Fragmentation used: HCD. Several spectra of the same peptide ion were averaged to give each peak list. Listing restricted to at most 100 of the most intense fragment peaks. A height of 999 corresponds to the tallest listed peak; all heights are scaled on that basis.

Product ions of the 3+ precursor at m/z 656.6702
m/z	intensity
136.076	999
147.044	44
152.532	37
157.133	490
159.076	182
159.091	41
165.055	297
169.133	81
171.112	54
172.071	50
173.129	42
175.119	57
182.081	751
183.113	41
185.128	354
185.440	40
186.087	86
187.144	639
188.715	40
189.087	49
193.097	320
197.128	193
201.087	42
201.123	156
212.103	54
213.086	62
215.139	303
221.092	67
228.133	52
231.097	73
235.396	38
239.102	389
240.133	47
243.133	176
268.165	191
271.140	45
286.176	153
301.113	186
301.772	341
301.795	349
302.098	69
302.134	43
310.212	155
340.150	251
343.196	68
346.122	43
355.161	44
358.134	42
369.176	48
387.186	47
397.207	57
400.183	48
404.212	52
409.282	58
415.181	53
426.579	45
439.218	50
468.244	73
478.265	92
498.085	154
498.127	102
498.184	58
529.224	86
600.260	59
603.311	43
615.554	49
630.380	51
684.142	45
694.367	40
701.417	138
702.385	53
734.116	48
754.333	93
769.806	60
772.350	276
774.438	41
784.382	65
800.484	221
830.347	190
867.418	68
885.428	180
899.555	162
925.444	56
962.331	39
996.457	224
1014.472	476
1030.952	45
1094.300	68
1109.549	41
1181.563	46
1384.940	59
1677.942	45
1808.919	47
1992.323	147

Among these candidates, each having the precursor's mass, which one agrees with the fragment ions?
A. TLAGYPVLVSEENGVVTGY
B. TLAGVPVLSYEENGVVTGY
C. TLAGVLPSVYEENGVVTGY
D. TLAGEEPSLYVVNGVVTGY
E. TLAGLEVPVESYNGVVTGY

Selected: A, TLAGYPVLVSEENGVVTGY.

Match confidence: secure
Peak identities: y1 (182.081), y2 (239.102), y3 (340.150), y4 (439.218), b2 (215.139), b3 (286.176), b4 (343.196), b6 (603.311), b7 (702.385), y2-H2O (221.092), b2-H2O (197.128), b3-H2O (268.165), a2 (187.144), NGV internal (271.140), ENG internal (301.113), PVL internal (310.212), SEE internal (346.122), ENGV internal (400.183), PVLV internal (409.282), immonium Y (136.076)